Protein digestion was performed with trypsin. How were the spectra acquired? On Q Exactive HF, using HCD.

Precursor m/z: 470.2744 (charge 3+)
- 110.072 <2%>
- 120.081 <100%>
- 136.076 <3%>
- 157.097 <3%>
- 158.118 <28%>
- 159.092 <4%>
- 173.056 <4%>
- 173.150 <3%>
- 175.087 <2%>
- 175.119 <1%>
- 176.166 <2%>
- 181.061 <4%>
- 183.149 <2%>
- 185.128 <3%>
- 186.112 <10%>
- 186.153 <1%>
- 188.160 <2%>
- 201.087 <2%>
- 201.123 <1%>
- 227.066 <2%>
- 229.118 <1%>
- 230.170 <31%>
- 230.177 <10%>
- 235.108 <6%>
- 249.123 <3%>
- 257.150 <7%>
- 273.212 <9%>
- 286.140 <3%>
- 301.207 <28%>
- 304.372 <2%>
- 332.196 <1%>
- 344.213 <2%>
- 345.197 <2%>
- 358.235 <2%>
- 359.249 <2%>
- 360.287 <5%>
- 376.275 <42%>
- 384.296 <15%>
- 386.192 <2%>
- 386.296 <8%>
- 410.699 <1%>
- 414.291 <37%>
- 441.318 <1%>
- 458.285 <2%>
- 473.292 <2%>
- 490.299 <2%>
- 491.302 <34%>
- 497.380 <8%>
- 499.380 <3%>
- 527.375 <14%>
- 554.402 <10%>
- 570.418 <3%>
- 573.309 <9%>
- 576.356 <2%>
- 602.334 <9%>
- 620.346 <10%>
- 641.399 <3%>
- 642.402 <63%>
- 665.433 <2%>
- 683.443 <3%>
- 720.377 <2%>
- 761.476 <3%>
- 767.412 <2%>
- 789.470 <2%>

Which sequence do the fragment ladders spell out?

Precursor m/z 470.2744 at 3+ works out to 1407.801 Da neutral mass.

y series (read from the C-terminus; start 19.018, water plus a proton):
y1 376.275: +357.257 = K(+229.16)
y2 491.302: +115.027 = D
y3 620.346: +129.044 = E
y4 767.412: +147.066 = F
Spacing between the final y ion and MH+: 641.40 = an unresolved gap

b series, read from the N-terminus, beginning at a proton (1.007):
b1 301.207: +300.200 = A with the terminal +229.16
b2 414.291: +113.084 = L/I
b3 527.375: +113.084 = L/I
b4 642.402: +115.027 = D
b5 789.470: +147.068 = F
The whole peptide (MH+ - H2O) lies 601.33 above the last b ion, matching an unresolved gap

Answer: the peptide is [+229.1629]-ALLDFEDK[+229.1629], with calculated mass 1407.802 Da. The mass differences alone cannot distinguish L from I.

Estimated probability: 99%
Annotation: 376.275 is y1; 491.302 is y2; 620.346 is y3; 767.412 is y4; 301.207 is b1; 414.291 is b2; 527.375 is b3; 642.402 is b4; 789.470 is b5; 359.249 is y1-NH3; 473.292 is y2-H2O; 602.334 is y3-H2O; 273.212 is a1; 386.296 is a2; 499.380 is a3; 761.476 is a5; 201.123 is internal LD-CO; 229.118 is internal LD; 120.081 is F immonium; 230.170 is intact tag